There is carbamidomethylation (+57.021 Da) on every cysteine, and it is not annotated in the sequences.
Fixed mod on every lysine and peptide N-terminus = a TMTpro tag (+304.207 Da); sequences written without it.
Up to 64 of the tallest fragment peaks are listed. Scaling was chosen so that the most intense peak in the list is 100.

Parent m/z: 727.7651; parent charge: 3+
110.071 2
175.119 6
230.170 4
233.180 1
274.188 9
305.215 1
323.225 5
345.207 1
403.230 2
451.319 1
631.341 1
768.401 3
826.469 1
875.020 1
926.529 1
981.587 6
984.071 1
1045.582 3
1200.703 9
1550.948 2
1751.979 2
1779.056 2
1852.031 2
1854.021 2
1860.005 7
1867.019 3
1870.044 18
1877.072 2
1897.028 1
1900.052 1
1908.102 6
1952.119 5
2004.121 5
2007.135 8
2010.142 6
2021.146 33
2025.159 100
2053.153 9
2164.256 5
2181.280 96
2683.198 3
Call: EKDKHVEEVR (confidence 90%)
Elemental formula: C77[13C]21H164N20[15N]6O28; Bonds covered: 6 of 9; Observed mass: 2180.273 Da; Order not fixed by the main ion series: E1-D3, V6-E7
Fragment ions:
H immonium 110.071
y1 175.119
y2 274.188
intact tag 305.215
y3 403.230
y5 631.341
y6 768.401
b3 981.587
y7 1200.703
b5 1550.948
b7 1779.056
b8 1908.102
precursor 2181.280

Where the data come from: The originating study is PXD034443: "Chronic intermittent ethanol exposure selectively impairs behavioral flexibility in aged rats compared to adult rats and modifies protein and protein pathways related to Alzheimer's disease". The sample is from Rattus norvegicus. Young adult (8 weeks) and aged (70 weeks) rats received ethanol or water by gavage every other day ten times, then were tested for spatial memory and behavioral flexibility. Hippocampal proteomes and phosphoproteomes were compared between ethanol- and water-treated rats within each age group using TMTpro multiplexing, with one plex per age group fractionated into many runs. Conditions of this sample: material: hippocampus; time: young adult (8 weeks old at start); tmt mix: ethanol gavage and water gavage rats; fraction: 1. The digest was prepared with trypsin. The spectra were recorded on Q Exactive HF.